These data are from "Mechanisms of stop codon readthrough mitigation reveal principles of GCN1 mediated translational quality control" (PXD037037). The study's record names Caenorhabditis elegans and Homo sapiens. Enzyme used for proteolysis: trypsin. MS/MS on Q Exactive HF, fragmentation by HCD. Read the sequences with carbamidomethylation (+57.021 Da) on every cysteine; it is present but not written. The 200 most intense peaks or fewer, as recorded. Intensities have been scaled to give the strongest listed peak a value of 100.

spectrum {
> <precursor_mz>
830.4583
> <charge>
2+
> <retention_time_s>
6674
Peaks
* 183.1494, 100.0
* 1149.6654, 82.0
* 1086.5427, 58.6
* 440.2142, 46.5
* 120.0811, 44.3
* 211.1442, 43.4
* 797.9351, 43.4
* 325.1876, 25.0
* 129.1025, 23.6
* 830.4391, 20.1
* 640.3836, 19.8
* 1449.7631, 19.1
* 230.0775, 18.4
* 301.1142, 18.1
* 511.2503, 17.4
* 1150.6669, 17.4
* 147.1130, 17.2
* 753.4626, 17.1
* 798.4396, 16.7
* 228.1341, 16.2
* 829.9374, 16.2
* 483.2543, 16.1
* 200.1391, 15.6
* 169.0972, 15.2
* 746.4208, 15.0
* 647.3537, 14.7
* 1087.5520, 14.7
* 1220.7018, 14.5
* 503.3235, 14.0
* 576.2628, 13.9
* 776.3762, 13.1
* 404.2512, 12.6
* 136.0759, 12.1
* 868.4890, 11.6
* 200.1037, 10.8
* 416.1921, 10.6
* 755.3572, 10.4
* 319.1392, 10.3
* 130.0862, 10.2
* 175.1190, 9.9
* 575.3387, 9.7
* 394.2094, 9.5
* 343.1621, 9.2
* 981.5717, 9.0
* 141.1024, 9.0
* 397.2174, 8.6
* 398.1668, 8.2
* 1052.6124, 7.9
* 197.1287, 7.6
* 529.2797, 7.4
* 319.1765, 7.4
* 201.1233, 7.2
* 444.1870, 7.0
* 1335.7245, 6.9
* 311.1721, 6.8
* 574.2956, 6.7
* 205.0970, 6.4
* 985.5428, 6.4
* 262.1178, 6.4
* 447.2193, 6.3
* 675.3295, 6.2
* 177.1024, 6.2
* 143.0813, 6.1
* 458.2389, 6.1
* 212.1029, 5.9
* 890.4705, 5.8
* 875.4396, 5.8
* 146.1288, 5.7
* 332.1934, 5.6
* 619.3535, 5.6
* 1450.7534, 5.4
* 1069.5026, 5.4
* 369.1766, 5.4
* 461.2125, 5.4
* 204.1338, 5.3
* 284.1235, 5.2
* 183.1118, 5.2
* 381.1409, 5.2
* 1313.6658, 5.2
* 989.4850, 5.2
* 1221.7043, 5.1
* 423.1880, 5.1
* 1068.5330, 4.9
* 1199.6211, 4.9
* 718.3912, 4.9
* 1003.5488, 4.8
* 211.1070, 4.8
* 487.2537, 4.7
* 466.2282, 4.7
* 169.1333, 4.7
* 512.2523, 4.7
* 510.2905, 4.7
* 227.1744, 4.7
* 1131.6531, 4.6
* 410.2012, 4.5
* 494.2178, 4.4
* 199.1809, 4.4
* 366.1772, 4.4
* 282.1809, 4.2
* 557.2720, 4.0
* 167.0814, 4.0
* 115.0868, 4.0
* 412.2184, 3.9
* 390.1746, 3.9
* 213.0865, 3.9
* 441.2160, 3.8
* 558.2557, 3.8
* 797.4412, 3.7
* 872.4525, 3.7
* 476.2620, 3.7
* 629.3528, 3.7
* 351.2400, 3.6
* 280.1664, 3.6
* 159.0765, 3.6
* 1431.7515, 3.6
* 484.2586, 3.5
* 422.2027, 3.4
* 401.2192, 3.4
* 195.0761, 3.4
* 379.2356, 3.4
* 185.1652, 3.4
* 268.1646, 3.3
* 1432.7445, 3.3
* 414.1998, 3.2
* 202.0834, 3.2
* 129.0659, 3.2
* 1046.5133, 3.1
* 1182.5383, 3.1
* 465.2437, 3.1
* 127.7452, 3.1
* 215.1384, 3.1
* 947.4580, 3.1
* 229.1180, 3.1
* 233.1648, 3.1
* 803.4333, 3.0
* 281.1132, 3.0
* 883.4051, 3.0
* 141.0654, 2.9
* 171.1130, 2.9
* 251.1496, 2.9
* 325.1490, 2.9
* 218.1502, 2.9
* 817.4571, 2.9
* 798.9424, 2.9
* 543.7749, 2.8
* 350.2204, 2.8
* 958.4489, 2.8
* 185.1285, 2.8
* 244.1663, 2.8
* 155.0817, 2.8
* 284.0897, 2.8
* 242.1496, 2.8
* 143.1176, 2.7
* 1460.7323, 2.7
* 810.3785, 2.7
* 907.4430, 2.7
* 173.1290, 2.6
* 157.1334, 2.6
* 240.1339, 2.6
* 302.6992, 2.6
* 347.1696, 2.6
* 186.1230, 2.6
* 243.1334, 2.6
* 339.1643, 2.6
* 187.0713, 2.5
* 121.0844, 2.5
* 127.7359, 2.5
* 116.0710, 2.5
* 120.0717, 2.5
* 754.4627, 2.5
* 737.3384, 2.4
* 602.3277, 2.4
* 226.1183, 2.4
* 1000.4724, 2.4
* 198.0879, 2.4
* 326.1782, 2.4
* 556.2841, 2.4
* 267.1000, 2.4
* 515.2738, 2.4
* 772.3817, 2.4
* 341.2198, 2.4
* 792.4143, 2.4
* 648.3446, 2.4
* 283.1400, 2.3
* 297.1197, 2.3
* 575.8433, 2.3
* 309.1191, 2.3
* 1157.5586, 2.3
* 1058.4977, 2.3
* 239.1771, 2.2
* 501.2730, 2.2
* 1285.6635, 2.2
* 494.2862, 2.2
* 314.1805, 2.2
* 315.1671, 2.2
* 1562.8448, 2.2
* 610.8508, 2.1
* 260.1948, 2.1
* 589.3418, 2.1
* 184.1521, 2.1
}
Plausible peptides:
1. PINDAPAIDLHVGSIK	99%
Modifications: none
Molecular formula: C74H122N20O23
Monoisotopic mass: 1658.8992 Da
Bonds covered: 14 of 15
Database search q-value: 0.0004
Protein match: transketolase (tkt-1, O17759)
Position in protein: 286-301
Measured neutral mass: 1658.902 Da
Marked peaks:
- 129.1025: y1-H2O
- 130.0862: y1-NH3
- 141.1024: internal-AP-CO
- 147.1130: y1
- 157.1334: internal-AI-CO
- 159.0765: internal-DA-CO
- 169.0972: internal-AP
- 173.1290: internal-SI-CO
- 183.1118: internal-SI-H2O
- 183.1494: a2
- 184.1521: a2 M+1
- 185.1285: internal-AI
- 187.0713: internal-DA
- 200.1391: internal-IN-CO
- 201.1233: internal-SI
- 202.0834: internal-ND-CO
- 211.1442: b2
- 228.1341: internal-IN
- 229.1180: internal-ID
- 230.0775: internal-ND
- 240.1339: internal-APA
- 251.1496: internal-LH
- 260.1948: y2
- 282.1809: internal-PAI
- 284.1235: internal-DAP
- 301.1142: internal-NDA
- 325.1876: b3
- 343.1621: internal-IND
- 350.2204: internal-LHV
- 366.1772: internal-DLH
- 398.1668: internal-NDAP
- 404.2512: y4
- 412.2184: a4
- 414.1998: internal-INDA
- 422.2027: b4-H2O
- 423.1880: b4-NH3
- 440.2142: b4
- 441.2160: b4 M+1
- 465.2437: internal-DLHV
- 483.2543: a5
- 484.2586: a5 M+1
- 503.3235: y5
- 510.2905: internal-PAIDL
- 511.2503: b5
- 512.2523: b5 M+1
- 575.3387: y11++
- 575.8433: y11++ M+1
- 610.8508: y12++
- 640.3836: y6
- 647.3537: internal-PAIDLH
- 648.3446: b13-H2O++
- 753.4626: y7
- 754.4627: y7 M+1
- 868.4890: y8
- 981.5717: y9
- 1052.6124: y10
- 1131.6531: y11-H2O
- 1149.6654: y11
- 1150.6669: y11 M+1
- 1220.7018: y12
- 1221.7043: y12 M+1
- 1335.7245: y13
- 1431.7515: y14-H2O
- 1432.7445: y14-H2O M+1
- 1449.7631: y14
- 1562.8448: y15